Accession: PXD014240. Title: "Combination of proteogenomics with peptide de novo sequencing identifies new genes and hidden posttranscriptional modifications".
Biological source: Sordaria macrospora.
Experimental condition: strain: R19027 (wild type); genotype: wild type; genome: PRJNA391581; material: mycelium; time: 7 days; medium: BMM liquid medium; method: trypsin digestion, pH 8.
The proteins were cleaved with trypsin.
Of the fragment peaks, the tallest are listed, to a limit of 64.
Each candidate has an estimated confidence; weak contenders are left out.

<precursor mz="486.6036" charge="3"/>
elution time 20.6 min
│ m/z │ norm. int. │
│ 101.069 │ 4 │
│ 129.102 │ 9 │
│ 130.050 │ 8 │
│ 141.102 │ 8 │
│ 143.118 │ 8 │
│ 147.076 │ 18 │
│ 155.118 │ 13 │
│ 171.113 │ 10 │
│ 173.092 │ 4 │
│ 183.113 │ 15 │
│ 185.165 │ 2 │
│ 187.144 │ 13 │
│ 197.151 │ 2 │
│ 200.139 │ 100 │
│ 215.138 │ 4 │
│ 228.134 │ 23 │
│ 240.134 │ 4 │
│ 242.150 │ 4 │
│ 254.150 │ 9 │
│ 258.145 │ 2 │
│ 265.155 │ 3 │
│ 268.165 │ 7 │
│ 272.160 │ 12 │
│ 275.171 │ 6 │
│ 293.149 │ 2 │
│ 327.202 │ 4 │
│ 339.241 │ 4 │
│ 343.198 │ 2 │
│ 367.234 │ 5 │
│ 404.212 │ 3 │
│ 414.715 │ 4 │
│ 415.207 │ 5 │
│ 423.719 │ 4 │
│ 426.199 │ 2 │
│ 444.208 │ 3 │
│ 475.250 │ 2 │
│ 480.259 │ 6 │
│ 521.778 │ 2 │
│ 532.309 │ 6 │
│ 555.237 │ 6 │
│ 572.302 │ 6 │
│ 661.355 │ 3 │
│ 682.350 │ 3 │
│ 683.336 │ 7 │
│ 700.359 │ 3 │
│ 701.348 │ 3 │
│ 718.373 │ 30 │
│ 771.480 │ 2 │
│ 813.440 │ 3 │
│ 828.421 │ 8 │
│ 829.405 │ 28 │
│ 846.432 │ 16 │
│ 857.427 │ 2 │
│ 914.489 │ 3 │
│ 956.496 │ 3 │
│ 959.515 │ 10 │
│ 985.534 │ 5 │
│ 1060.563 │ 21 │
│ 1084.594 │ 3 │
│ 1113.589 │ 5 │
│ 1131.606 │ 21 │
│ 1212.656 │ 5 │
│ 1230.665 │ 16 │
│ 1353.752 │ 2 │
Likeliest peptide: NIVATIQGEKEKQ
Chance of being right: 0.99
Close rivals: -
PTMs: none; Calculated mass: 1456.7886 Da; Explained intensity: 77%; Source protein: Uncharacterized protein (SMACR_01967, A0A8S8ZPQ4); Residues: 215-227; Organism: Sordaria macrospora; Observed mass: 1456.789 Da
Peak assignments: y1-NH3 = 130.05 | int. VA-CO = 143.12 | y1 = 147.08 | int. VA = 171.11 | int. AT = 173.09 | int. TI-CO = 187.14 | a2 = 200.14 | int. TI = 215.14 | b2 = 228.13 | int. IQ = 242.15 | int. VAT-H2O = 254.15 | y2-NH3 = 258.15 | int. VAT = 272.16 | y2 = 275.17 | b3 = 327.20 | int. TIQ = 343.20 | y3 = 404.21 | y7-H2O++ = 414.72 | y7-NH3++ = 415.21 | y7++ = 423.72 | int. GEKE = 444.21 | y8++ = 480.26 | y9-H2O++ = 521.78 | y4 = 532.31 | y5 = 661.36 | y6-H2O = 700.36 | y6-NH3 = 701.35 | y6 = 718.37 | y7-H2O = 828.42 | y7-NH3 = 829.41 | y7 = 846.43 | y8 = 959.52 | y9 = 1060.56 | y10-H2O = 1113.59 | y10 = 1131.61 | y11-H2O = 1212.66 | y11 = 1230.67